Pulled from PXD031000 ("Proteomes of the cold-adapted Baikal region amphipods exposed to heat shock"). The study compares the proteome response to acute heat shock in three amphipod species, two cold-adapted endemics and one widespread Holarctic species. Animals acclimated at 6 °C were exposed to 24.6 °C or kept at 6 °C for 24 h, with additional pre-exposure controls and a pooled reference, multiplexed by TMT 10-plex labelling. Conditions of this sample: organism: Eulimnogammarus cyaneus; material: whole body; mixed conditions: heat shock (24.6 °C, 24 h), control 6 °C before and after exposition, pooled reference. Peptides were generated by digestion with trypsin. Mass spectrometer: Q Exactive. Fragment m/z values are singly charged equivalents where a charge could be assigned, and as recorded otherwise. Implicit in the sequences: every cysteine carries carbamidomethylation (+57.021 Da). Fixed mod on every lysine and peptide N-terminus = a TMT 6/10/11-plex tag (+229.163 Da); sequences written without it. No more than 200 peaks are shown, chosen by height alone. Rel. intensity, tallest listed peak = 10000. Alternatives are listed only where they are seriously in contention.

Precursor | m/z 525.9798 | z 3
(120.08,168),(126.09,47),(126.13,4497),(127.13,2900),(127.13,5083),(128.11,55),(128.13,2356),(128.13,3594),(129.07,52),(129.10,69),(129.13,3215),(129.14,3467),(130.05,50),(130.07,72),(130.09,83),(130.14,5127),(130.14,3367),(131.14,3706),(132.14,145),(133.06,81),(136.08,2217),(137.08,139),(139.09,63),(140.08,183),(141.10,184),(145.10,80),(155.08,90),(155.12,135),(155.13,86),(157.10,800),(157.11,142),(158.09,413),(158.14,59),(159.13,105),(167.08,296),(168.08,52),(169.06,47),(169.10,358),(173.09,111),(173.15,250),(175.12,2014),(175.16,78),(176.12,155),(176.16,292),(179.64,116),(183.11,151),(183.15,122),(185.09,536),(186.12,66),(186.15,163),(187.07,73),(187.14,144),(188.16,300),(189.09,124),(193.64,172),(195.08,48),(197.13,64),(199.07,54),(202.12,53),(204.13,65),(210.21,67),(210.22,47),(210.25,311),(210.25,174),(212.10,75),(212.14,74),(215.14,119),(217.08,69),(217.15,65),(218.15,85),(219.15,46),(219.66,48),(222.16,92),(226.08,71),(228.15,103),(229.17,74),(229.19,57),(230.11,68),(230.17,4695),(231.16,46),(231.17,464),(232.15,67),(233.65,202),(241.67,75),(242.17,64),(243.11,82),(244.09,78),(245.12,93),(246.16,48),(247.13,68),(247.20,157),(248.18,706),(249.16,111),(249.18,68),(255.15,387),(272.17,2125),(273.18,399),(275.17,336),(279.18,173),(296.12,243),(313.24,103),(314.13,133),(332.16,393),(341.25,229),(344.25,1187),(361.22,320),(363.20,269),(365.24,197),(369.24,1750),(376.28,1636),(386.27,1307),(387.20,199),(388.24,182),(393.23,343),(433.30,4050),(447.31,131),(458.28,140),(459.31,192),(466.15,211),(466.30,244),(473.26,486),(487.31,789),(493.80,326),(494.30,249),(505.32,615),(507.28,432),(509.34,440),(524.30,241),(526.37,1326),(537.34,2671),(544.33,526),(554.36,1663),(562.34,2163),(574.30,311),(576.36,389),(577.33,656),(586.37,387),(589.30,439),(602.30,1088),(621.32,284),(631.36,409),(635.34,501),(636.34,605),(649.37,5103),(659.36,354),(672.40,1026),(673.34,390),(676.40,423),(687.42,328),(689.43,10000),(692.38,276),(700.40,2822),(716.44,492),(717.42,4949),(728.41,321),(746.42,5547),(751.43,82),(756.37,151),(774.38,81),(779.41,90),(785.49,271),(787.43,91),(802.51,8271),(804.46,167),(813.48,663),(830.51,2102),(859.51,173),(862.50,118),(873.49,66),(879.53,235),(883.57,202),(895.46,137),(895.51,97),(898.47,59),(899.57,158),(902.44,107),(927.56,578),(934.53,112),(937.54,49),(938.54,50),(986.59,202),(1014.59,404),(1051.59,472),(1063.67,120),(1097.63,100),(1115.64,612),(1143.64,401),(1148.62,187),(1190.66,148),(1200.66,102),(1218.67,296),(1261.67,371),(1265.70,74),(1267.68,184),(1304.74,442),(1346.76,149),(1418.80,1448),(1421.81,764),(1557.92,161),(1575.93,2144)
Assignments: y1 (376.28) | y2 (433.30) | y2 2+ (217.15) | y3 (562.34) | y4 (649.37) | y5 (746.42) | y6 (859.51) | y9 (1190.66) | b1 (386.27) | b1 2+ (193.64) | b2 2+ (242.17) | b3 (554.36) | b4 (717.42) | b5 (830.51) | b6 (927.56) | b7 (1014.59) | b8 (1143.64) | b9 (1200.66) | y3-H2O (544.33) | y4-H2O (631.36) | y5-H2O (728.41) | b2-NH3 (466.30) | b2-NH3 2+ (233.65) | b3-NH3 (537.34) | b4-NH3 (700.40) | b5-NH3 (813.48) | a4 (689.43) | a5 (802.51) | a6 (899.57) | a7 (986.59) | a8 (1115.64) | precursor (1575.93) | PA-CO internal (141.10) | PS-CO internal (157.10) | PS-H2O internal (167.08) | EG-H2O internal (169.06) | PA internal (169.10) | PS internal (185.09) | EG internal (187.07) | SE-CO internal (189.09) | SE-H2O internal (199.07) | SE internal (217.08) | PSE-H2O internal (296.12) | PSE internal (314.13) | PAY internal (332.16) | Y immonium (136.08) | whole tag (230.17) | reporter ion (126.13) | reporter ion (127.13) | reporter ion (127.13) | reporter ion (128.13) | reporter ion (128.13) | reporter ion (129.13) | reporter ion (129.14) | reporter ion (130.14) | reporter ion (130.14) | reporter ion (131.14) | reporter ion iso1 (132.14) | Y immonium iso1 (137.08) | PS-H2O internal iso1 (168.08) | whole tag iso1 (231.17)
Best match: RPAYLPSEGK
Match confidence: high, 99%
Not ruled out: none in contention
Precursor mass error: -0.7 ppm | Intensity explained: 74% | Bonds covered: 9 of 9 | Neutral mass: 1574.918 Da | Order taken from the database: none